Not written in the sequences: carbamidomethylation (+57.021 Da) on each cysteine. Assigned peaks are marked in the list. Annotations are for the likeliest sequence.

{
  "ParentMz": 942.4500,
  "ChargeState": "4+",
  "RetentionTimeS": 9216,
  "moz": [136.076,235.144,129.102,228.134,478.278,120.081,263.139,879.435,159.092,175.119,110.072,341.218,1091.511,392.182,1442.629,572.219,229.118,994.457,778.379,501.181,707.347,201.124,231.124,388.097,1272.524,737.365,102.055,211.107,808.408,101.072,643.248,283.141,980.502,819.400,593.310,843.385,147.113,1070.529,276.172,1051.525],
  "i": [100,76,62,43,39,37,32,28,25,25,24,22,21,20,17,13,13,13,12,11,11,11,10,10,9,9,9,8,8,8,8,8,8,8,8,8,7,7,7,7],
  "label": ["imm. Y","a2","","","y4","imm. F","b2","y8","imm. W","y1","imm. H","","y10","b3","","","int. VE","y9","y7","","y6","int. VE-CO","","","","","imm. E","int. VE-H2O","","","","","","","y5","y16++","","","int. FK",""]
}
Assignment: YVEVFKSNNVEMDWVLKHTGPN[Deamidated]SPDTANDGFVR, 65%; YVEVFKSN[Deamidated]NVEMDWVLKHTGPNSPDTANDGFVR, 10%; YVEVFKSNN[Deamidated]VEMDWVLKHTGPNSPDTANDGFVR, 10%
From protein: Heterogeneous nuclear ribonucleoprotein H (HNRNPH1, P31943); Protein positions: 82-114

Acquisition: This sample is of Homo sapiens origin. Digestion of the proteins employed trypsin. Note that fragmentation was by HCD.